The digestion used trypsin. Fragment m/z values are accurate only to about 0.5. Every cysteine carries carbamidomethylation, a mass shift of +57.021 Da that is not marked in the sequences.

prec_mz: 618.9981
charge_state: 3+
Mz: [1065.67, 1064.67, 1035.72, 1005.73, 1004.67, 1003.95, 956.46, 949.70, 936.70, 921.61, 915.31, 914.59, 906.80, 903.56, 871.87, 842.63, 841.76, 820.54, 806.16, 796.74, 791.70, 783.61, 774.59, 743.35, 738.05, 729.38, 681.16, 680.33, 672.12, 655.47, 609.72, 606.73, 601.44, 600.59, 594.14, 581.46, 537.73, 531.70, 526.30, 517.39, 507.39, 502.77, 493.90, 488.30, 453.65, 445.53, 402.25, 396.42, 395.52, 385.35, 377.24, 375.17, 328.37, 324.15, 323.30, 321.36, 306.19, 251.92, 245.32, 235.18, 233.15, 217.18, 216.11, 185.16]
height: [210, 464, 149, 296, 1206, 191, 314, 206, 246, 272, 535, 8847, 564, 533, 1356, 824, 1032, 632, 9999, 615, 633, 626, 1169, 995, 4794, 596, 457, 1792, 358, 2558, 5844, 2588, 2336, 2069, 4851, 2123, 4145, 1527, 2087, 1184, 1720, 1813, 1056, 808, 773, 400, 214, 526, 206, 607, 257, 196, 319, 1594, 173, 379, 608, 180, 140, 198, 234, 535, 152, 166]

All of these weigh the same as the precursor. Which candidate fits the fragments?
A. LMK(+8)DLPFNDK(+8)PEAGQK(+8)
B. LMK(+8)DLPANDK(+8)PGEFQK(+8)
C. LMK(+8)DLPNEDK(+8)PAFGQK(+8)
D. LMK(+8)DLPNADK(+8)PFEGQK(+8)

C, that is, LMK(+8)DLPNEDK(+8)PAFGQK(+8).

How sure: 0.99
Fragment assignments: 655.47 is y6; 328.37 is y6++; 396.42 is y7++; 680.33 is y12++; 738.05 is y13++; 806.16 is y14++; 537.73 is y14+++; 871.87 is y15++; 820.54 is b7; 1064.67 is b9; 600.59 is b10++; 774.59 is y7-NH3; 217.18 is a2; 581.46 is y15+++ or a5; 1065.67 is b9 iso1